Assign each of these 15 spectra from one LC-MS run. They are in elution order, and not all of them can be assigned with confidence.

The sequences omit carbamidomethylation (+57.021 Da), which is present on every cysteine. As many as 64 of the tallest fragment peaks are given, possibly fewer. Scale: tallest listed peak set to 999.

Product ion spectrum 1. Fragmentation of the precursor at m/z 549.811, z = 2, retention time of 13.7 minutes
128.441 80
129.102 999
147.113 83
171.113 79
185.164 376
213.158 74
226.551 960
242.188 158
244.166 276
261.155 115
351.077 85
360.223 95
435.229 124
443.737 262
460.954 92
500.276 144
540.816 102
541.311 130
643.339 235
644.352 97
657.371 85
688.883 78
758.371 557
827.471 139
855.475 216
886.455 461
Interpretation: VLKDGPEVGGK
Estimated probability: 99%
Order taken from the database: G5-E7
Ions assigned:
* 129.102 = y1-H2O
* 147.113 = y1
* 185.164 = a2
* 213.158 = b2
* 242.188 = internal-LK
* 261.155 = y3
* 360.223 = y4
* 435.229 = y9-NH3^2
* 443.737 = y9^2
* 500.276 = y10^2
* 540.816 = p-H2O^2
* 643.339 = y7
* 758.371 = y8
* 886.455 = y9

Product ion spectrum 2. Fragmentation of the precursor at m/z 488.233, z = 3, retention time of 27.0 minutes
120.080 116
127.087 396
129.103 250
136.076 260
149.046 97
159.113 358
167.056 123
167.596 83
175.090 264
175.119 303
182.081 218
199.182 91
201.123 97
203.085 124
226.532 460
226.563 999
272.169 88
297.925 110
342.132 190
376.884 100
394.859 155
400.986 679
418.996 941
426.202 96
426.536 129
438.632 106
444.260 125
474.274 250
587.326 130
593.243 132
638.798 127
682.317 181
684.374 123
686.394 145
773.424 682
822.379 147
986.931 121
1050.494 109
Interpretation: VSPEDITKCEER
Estimated probability: 90%
Order taken from the database: P3-E4, D5-I6, T7-K8, C9-E11
Ions assigned:
* 159.113 = a2
* 175.119 = y1
* 426.202 = y10^3
* 426.536 = y10^3 M+1
* 593.243 = y4
* 638.798 = y10^2
* 682.317 = y11^2
* 822.379 = y6
* 1050.494 = y8

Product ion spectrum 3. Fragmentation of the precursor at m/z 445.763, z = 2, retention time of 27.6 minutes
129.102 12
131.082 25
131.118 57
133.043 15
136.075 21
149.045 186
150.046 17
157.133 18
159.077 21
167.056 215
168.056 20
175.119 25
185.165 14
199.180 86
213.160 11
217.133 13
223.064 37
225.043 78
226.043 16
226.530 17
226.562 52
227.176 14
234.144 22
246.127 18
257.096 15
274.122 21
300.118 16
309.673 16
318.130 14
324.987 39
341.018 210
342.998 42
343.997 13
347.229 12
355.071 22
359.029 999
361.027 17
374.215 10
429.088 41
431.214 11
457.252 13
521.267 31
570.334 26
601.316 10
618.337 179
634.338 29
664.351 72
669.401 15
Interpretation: LISTELSK
Estimated probability: 90%
Order taken from the database: S3-E5, S7-K8
Ions assigned:
* 129.102 = y1-H2O
* 199.180 = a2
* 227.176 = b2
* 234.144 = y2
* 347.229 = y3
* 664.351 = y6

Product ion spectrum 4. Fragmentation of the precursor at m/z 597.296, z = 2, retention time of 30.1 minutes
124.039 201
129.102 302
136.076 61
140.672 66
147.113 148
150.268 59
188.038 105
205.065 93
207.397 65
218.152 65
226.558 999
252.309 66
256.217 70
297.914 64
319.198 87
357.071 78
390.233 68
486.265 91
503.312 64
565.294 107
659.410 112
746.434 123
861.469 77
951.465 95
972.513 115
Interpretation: GM(+15.99)QDSGVLATAK
Estimated probability: 99%
Order taken from the database: G1-M2, G6-V7
Ions assigned:
* 129.102 = y1-H2O
* 147.113 = y1
* 205.065 = b2
* 218.152 = y2
* 319.198 = y3
* 390.233 = y4
* 486.265 = y10-H2O^2
* 503.312 = y5
* 565.294 = p-CH4SO^2
* 659.410 = y7
* 746.434 = y8
* 861.469 = y9
* 972.513 = y10-NH3

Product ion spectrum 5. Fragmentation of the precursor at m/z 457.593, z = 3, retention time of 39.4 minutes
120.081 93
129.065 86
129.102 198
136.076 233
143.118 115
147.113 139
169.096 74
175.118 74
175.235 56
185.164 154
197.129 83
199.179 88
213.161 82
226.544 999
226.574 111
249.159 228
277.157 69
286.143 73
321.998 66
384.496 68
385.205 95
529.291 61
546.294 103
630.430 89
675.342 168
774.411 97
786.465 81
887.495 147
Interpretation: VGDLVIVEADRGK
Estimated probability: 99%
Order taken from the database: V1-L4, A9-G12
Ions assigned:
* 129.102 = a2
* 147.113 = y1
* 385.205 = b4
* 546.294 = y5
* 675.342 = y6
* 774.411 = y7
* 887.495 = y8

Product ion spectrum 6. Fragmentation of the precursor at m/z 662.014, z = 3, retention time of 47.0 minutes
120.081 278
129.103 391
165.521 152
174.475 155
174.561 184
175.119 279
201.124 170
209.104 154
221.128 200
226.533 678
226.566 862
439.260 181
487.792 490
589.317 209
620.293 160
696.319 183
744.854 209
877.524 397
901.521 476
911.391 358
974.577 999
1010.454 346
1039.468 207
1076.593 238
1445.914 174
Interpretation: HATEEAGTNVPPILHELR
Estimated probability: 90%
Order taken from the database: H1-A2, T3-N9, P12-L17
Ions assigned:
* 175.119 = y1
* 209.104 = b2
* 487.792 = y8^2
* 877.524 = y7
* 911.391 = b9
* 974.577 = y8
* 1010.454 = b10

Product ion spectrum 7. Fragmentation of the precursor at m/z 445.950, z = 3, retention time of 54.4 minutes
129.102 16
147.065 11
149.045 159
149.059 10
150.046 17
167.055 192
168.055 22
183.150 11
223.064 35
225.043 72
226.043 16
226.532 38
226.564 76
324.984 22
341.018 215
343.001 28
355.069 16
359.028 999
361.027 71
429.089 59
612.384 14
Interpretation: LAPPLKDSLIIR
Estimated probability: 60%
Ions assigned: -

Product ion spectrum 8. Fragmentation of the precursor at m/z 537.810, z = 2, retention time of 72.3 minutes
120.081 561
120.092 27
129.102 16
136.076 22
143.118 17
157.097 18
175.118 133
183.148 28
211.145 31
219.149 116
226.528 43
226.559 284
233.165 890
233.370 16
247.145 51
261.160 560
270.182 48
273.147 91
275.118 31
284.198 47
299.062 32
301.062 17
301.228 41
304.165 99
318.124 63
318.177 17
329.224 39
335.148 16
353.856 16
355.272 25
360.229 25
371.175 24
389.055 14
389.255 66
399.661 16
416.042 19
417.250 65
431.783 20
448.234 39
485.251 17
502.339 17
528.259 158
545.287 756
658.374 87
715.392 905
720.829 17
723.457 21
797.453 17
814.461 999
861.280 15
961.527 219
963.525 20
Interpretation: IFVGLPLCR
Estimated probability: 75%
Lower-ranked matches: LFVGLPLCR (prob. 25%)
The sequence fits with Ile and with Leu.
Ions assigned (top candidate):
* 120.081 = immonium F
* 129.102 = internal-VG-CO
* 157.097 = internal-VG
* 175.118 = y1
* 183.148 = internal-LP-CO
* 211.145 = internal-LP
* 219.149 = internal-FV-CO
* 233.165 = a2
* 247.145 = internal-FV
* 261.160 = b2
* 270.182 = internal-VGL
* 273.147 = y4^2
* 304.165 = internal-FVG
* 318.124 = y2-NH3
* 335.148 = y2
* 360.229 = b3
* 371.175 = internal-PLC
* 389.255 = a4
* 417.250 = b4
* 448.234 = y3
* 528.259 = y4-NH3
* 545.287 = y4
* 658.374 = y5
* 715.392 = y6
* 814.461 = y7
* 961.527 = y8

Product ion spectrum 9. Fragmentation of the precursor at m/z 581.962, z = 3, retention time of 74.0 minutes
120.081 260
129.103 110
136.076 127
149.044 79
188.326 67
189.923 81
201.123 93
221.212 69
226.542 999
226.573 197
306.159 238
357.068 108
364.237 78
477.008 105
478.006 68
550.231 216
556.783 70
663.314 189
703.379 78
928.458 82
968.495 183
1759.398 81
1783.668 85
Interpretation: LIHPSTGFDIIEDMR
Estimated probability: 90%
Order taken from the database: L1-H3, P4-D9, E12-D13, M14-R15
Ions assigned:
* 120.081 = immonium F
* 306.159 = y2
* 364.237 = b3
* 550.231 = y4
* 663.314 = y5
* 968.495 = b9

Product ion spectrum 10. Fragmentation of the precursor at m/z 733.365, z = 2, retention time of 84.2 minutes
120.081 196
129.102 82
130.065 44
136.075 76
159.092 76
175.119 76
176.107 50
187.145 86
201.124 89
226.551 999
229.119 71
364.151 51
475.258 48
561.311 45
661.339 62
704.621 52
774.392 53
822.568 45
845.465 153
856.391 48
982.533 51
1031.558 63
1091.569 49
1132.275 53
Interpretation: FTDAWIAWSVNR
Estimated probability: 99%
Order taken from the database: F1-D3, I6-A7, S9-N11
Ions assigned:
* 120.081 = immonium F
* 159.092 = immonium W
* 175.119 = y1
* 364.151 = b3
* 475.258 = y4
* 661.339 = y5
* 845.465 = y7
* 1031.558 = y8

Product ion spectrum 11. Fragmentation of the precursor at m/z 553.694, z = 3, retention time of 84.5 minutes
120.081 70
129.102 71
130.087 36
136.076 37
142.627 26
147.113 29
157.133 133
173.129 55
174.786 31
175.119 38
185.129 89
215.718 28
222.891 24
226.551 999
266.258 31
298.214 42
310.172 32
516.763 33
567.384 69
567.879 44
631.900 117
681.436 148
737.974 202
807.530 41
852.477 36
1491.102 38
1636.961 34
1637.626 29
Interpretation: ALLVEGIRPVLPLIR
Estimated probability: 90%
Order taken from the database: A1-L2, G6-I14
Ions assigned:
* 157.133 = a2
* 175.119 = y1
* 185.129 = b2
* 298.214 = b3
* 567.384 = y10^2
* 631.900 = y11^2
* 681.436 = y12^2
* 737.974 = y13^2

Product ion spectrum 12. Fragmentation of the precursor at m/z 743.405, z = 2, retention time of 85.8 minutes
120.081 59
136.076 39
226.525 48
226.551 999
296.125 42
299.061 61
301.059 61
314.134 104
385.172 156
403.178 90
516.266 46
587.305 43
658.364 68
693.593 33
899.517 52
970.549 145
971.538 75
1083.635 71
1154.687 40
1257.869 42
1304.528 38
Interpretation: (+42.01)-STTAIAQLQAAVNR
Estimated probability: 90%
Order taken from the database: S1-A4, Q7-L8, Q9-R14
Ions assigned:
* 314.134 = b3-H2O
* 385.172 = b4-H2O
* 403.178 = b4
* 516.266 = b5
* 587.305 = b6
* 658.364 = y6
* 899.517 = y8
* 970.549 = y9
* 1083.635 = y10

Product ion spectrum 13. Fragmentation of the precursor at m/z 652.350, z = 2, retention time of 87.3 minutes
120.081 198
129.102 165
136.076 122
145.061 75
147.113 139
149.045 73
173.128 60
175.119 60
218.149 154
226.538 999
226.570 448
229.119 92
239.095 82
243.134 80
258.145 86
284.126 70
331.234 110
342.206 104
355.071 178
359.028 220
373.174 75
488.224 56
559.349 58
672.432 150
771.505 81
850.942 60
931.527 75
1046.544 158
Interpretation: SGLDCVLEVIAK
Estimated probability: 99%
Order taken from the database: S1-G2, E8-V9
Ions assigned:
* 129.102 = y1-H2O
* 145.061 = b2
* 147.113 = y1
* 218.149 = y2
* 258.145 = b3
* 331.234 = y3
* 373.174 = b4
* 559.349 = y5
* 672.432 = y6
* 771.505 = y7
* 931.527 = y8
* 1046.544 = y9

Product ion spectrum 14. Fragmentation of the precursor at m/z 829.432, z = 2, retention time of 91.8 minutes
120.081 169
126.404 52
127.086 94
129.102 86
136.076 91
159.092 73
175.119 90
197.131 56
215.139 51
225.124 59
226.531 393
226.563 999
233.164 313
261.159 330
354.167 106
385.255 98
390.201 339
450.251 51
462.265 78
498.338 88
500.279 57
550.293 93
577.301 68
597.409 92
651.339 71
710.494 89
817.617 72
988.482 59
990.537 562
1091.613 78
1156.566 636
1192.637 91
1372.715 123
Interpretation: VWCDNCLLVLPLR
Estimated probability: 90%
Order taken from the database: V1-W2, C3-L7, P11-L12
Ions assigned:
* 159.092 = immonium W
* 175.119 = y1
* 385.255 = y3
* 498.338 = y4
* 597.409 = y5
* 710.494 = y6
* 1372.715 = y11
Probably mixed in: FLEIPAFYTDVSTR, 2+, precursor 829.93. Ions: b2 261.159, b3 390.201, y4 462.265, y8 988.482, y10 1156.566

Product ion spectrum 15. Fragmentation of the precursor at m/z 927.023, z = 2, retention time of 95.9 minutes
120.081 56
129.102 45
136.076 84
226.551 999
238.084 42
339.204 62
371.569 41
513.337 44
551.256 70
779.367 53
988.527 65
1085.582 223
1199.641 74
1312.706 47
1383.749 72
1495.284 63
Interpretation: GVLSIALNPGNIDTDLLK
Estimated probability: 90%
Order taken from the database: G1-I5, G10-K18
Ions assigned:
* 129.102 = a2
* 339.204 = b4-H2O
* 988.527 = y9
* 1085.582 = y10
* 1199.641 = y11
* 1312.706 = y12
* 1383.749 = y13

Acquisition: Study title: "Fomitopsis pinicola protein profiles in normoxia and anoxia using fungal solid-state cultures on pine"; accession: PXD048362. The sample originates from Fomitopsis pinicola. Proteins were subjected to digestion with trypsin. Instrument used: Orbitrap Exploris 480.